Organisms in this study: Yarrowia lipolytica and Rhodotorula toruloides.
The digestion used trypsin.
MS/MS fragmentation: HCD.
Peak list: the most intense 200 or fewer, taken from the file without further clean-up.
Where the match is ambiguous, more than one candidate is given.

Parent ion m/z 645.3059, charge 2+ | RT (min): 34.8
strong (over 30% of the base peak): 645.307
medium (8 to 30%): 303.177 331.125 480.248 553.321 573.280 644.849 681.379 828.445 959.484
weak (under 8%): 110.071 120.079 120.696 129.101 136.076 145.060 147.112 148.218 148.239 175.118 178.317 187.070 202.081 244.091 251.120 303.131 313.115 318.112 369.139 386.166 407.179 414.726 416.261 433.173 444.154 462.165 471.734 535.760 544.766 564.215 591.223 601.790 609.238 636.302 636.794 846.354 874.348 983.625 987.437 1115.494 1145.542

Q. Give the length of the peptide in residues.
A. Its length is 11 residues.

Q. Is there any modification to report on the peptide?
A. Negative.

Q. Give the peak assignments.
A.
- y(1), 175.118
- y(2), 303.177
- y(3), 416.261
- y(4), 553.321
- y(5), 681.379
- y(6), 828.445
- y(6) 2+, 414.726
- y(7), 959.484
- y(7) 2+, 480.248
- y(8) 2+, 544.766
- y(9), 1145.542
- y(9) 2+, 573.280
- y(10) 2+, 601.790
- b(2), 145.060
- b(3), 202.081
- b(4), 331.125
- b(5), 462.165
- b(6), 609.238
- b(8), 874.348
- b(9), 987.437
- b(10), 1115.494
- y(7)-NH3 2+, 471.734
- y(8)-H2O 2+, 535.760
- b(4)-H2O, 313.115
- b(5)-H2O, 444.154
- b(6)-H2O, 591.223
- a(4), 303.131
- a(8), 846.354
- precursor-H2O 2+, 636.302
- precursor-NH3 2+, 636.794
- precursor 2+, 645.307
- GE internal, 187.070
- GGE internal, 244.091
- GEM internal, 318.112
- H immonium, 110.071
- F immonium, 120.079

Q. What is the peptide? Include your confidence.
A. SGGEMFQHLQR, very high, 99%

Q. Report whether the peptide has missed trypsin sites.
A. None were missed.

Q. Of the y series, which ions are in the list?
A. y1, y2, y3, y4, y5, y6, y7, y8, y9 and y10.

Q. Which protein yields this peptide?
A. RHTO0S16e00870g1_1 (RHTO0S_16e00870g, A0A061BJK8, Rhodotorula toruloides), residues 517 to 527 (shared; other genes: 3).